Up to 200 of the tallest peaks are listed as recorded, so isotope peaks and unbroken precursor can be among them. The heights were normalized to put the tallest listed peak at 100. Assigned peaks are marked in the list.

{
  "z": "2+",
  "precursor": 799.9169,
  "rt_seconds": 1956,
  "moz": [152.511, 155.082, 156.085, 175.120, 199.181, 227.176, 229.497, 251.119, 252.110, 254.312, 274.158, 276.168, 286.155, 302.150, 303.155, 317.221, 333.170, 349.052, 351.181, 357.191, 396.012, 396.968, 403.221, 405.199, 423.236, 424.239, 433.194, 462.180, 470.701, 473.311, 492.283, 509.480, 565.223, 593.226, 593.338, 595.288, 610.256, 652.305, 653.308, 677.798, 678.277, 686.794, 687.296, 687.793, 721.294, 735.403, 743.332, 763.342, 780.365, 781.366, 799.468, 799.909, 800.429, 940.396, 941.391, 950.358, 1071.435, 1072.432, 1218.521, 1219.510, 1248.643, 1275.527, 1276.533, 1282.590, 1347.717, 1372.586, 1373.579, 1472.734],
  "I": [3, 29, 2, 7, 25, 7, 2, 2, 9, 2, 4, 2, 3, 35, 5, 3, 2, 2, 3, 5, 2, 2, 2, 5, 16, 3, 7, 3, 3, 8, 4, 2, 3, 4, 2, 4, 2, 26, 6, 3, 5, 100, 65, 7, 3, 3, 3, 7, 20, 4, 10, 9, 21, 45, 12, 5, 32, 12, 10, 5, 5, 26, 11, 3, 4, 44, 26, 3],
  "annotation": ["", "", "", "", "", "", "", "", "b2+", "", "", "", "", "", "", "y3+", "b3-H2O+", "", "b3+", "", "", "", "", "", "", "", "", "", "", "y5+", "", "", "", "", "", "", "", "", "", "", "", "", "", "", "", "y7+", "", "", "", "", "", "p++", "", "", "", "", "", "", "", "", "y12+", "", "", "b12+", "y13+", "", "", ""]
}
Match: HNVGEDLVFDGVGLK, probability 90%
Elemental formula: C71H111N19O23
Theoretical neutral mass: 1597.8100 Da
Precursor mass error: +5.8 ppm
Share of listed intensity explained: 6%
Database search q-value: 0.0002
Likely interfering peptide: IIPGFMC[Carbamidomethyl]QGGDFTR (2+, m/z 799.88): y1+ 175.120, b2+ 227.176, y2+ 276.168, y3+ 423.236, y5+ 595.288, y6+ 652.305, y7+ 780.365, y8+ 940.396, y9+ 1071.435, y11+ 1275.527, y12+ 1372.586

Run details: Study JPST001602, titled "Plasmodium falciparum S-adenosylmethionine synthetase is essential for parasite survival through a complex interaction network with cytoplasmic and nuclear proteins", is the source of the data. Conditions of this sample: organism: Plasmodium falciparum; strain: NF54; extract: streptavidin pull-down of biotinylated proteins; method: nanoLC-MS/MS Orbitrap Exploris 480 DDA positive mode. Protein cleavage by trypsin. Tandem mass spectra were obtained by HCD.